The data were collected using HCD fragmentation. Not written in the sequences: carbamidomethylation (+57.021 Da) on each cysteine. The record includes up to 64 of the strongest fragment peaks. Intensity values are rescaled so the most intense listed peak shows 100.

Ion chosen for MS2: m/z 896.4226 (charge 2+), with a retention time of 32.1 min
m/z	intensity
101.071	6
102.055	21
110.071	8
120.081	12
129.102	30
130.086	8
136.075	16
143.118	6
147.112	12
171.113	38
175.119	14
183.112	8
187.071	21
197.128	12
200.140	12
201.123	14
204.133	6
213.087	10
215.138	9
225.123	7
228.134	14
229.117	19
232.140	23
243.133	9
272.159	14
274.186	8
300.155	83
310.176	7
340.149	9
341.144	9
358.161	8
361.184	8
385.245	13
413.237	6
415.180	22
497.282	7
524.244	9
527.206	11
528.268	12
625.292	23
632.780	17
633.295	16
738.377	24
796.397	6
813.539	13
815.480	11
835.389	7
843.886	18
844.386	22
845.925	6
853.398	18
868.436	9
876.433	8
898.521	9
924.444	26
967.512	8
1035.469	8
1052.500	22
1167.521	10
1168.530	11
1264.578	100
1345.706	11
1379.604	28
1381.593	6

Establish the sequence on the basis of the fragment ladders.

At charge 2+, a precursor m/z of 896.4226 gives a neutral mass of 1790.831 Da.

The y series goes from the C-terminus, and its starting value is water plus a proton (19.018):
y1 175.119: +156.101 = R
y2 232.140: +57.021 = G
y3 361.184: +129.044 = E
y4 524.244: +163.060 = Y
y5 625.292: +101.048 = T
y6 738.377: +113.085 = L/I
y7 853.398: +115.021 = D
y8 924.444: +71.046 = A
y9 1052.500: +128.056 = Q
y10 1167.521: +115.021 = D
y11 1264.578: +97.057 = P
y12 1379.604: +115.026 = D
From the last y ion to the whole peptide (MH+): 412.23 = an unread stretch

b ladder from the N-terminus, baseline proton = 1.007:
b2 171.113: +170.106 = tentatively A + V, or G + L/I, order unknown
b3 300.155: +129.042 = E
b4 413.237: +113.082 = L/I
b5 528.268: +115.031 = D

Result: <170.106>ELDPDQADLTYEGR, incomplete where a mass is shown. Mass does not tell L from I, so L stands for either.

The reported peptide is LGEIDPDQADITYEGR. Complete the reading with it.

170.106 Da is LG, whose residues add up to 170.106.
Total: 1790.832 Da calculated, 1790.831 Da from the precursor.

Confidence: 99%
Peak assignments:
imm(Q): 101.071
imm(E): 102.055
imm(Y): 136.075
a(2): 143.118
b(2): 171.113
y(1): 175.119
int(GE): 187.071
int(IT-H2O): 197.128
int(ID-CO): 201.123
int(DP): 213.087
int(IT): 215.138
int(EI-H2O): 225.123
int(ID): 229.117
y(2): 232.140
int(EI): 243.133
a(3): 272.159
b(3): 300.155
int(EID-H2O): 340.149
int(PDQ): 341.144
int(EID): 358.161
y(3): 361.184
a(4): 385.245
b(4): 413.237
int(GEID): 415.180
y(4): 524.244
int(PDQAD): 527.206
b(5): 528.268
y(5): 625.292
y(6): 738.377
y(7)-H2O: 835.389
y(7): 853.398
y(8): 924.444
y(9)-NH3: 1035.469
y(9): 1052.500
y(10): 1167.521
y(10) isotope: 1168.530
y(11): 1264.578
y(12): 1379.604